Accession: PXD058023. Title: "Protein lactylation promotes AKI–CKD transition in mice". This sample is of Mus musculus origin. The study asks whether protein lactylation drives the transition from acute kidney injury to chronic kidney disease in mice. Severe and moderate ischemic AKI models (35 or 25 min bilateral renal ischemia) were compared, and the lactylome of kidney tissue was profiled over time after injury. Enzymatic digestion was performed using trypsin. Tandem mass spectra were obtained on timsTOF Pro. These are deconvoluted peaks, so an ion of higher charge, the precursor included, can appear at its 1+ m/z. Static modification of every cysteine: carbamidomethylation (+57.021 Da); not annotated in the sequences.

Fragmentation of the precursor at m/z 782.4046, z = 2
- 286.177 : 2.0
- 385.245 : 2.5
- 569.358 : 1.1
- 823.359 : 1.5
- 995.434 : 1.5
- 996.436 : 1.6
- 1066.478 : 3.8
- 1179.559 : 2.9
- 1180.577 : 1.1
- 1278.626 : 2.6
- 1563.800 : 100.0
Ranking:
1. AK(+86.04)VIAATGSDEKCK: 0.40
Observed mass: 1562.795 Da
Labelled peaks: 1563.800 = p | 1066.478 = y10 | 1179.559 = y11 | 1278.626 = y12 | 385.245 = b3 | 286.177 = b2 | 996.436 = y9 M+1 | 995.434 = y9 | 823.359 = y7 | 569.358 = b5